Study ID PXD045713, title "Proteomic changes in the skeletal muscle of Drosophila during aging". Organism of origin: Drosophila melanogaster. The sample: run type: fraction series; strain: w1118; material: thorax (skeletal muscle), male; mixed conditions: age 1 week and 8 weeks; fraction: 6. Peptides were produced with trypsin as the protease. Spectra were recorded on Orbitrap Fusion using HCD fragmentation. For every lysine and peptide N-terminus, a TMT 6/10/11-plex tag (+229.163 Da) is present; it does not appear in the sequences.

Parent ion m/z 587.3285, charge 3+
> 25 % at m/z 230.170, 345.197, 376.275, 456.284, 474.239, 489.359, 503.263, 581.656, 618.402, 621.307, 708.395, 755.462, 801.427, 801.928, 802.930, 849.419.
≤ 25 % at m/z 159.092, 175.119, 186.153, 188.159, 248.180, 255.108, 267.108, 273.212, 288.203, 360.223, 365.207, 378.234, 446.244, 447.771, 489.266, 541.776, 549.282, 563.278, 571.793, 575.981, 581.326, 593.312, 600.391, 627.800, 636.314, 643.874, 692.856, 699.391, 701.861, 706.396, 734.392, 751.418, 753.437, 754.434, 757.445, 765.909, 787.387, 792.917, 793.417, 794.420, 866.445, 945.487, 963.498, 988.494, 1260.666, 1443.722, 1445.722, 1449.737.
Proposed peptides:
* DEFIDRHELK 99%
PTMs: only the fixed ones
Chemical formula: C73[13C]8H128N18[15N]2O23
Monoisotopic mass: 1758.9670 Da
Mass error: -1.9 ppm
Bond coverage: 9 of 9
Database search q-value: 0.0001
Neutral mass: 1758.964 Da
Stretches of unproven order: none
Matched peaks: cleaved tag 230.170, internal-HE 267.108, b1 345.197, y1 376.275, y4^2+ 378.234, a2 446.244, y5-17^2+ 447.771, y5^2+ 456.284, b2 474.239, y2 489.359, b6^2+ 503.263, b7-17^2+ 563.278, b7^2+ 571.793, precursor-18^3+ 581.326, precursor-17^3+ 581.656, a3 593.312, y3-18 600.391, y3 618.402, b3 621.307, b8-17^2+ 627.800, b8^2+ 636.314, y8^2+ 643.874, b9^2+ 692.856, y9-18^2+ 699.391, a4 706.396, y9^2+ 708.395, b4 734.392, y4 755.462, b5 849.419, b6-17 988.494